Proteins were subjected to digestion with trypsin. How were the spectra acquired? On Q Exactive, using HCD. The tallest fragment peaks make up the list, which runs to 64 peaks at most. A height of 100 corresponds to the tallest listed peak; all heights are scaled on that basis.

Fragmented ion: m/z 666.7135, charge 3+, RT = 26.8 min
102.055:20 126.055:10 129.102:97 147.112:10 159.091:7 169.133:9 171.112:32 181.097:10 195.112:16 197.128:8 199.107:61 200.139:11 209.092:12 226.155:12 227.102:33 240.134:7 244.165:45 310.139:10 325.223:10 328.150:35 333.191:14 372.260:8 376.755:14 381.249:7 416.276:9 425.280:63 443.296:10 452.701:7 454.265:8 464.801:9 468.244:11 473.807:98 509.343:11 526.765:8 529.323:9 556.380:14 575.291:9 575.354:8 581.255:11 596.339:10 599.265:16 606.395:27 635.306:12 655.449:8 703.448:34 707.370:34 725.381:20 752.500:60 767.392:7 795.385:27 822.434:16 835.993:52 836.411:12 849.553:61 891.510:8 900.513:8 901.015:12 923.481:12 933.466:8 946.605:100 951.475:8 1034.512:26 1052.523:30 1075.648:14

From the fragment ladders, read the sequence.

The precursor sits at m/z 666.7135 with charge 3+, so the neutral mass is 1997.119 Da.

y series, reading in from the C-terminus, initial value water plus a proton (19.018):
y1 147.112: +128.094 = K
y2 244.165: +97.053 = P
y3 372.260: +128.095 = K
y4 443.296: +71.036 = A
y5 556.380: +113.084 = L/I
y6 655.449: +99.069 = V
y7 752.500: +97.051 = P
y8 849.553: +97.053 = P
y9 946.605: +97.052 = P
y10 1075.648: +129.043 = E
Last y -> MH+ (whole peptide): 922.48 = residues left unassigned

b ladder from the N-terminus, baseline proton = 1.007:
b2 199.107: +198.100 = a gap (could be P + T, in either order)
b3 328.150: +129.043 = E
b 599.265: +271.115 = a gap (could be D + R, in either order)
b 795.385: +196.120 = a gap (could be P + V, in either order)
b 923.481: +128.096 = K
b 1052.523: +129.042 = E

The steps fix [198.100]E[271.115][196.120]KEPPPVLAKPK, where a mass stands for residues that they leave open. I and L are not distinguished.

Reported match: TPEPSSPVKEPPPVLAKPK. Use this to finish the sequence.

198.100 Da is TP, whose residues add up to 198.100.
271.115 Da is PSS, whose residues add up to 271.117.
196.120 Da is PV, whose residues add up to 196.121.
Calculated mass 1997.120 Da; observed 1997.119 Da.

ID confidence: confident
Ion assignments:
  102.055 Imm-E
  129.102 y1-H2O
  147.112 y1
  169.133 int PV-CO
  171.112 a2
  181.097 b2-H2O
  195.112 int PP
  197.128 int PV
  199.107 b2
  200.139 int AK
  209.092 int PE-H2O
  226.155 y2-H2O
  227.102 int PE
  244.165 y2
  310.139 b3-H2O
  325.223 int PVK
  328.150 b3
  372.260 y3
  376.755 y7 2+
  381.249 int PVLA
  425.280 y8 2+
  443.296 y4
  454.265 int PVKE
  468.244 int PSSPV
  473.807 y9 2+
  509.343 int PVLAK
  526.765 b10 2+
  529.323 y10-H2O 2+
  556.380 y5
  575.291 b11 2+
  575.354 int PPPVLA
  581.255 b6-H2O
  596.339 int PSSPVK
  599.265 b6
  606.395 int PPVLAK
  655.449 y6
  752.500 y7
  767.392 a8
  795.385 b8
  835.993 y16 2+
  849.553 y8
  891.510 y17-H2O 2+
  900.513 y17 2+
  901.015 y17 2+ iso1
  923.481 b9
  946.605 y9
  1034.512 b10-H2O
  1052.523 b10
  1075.648 y10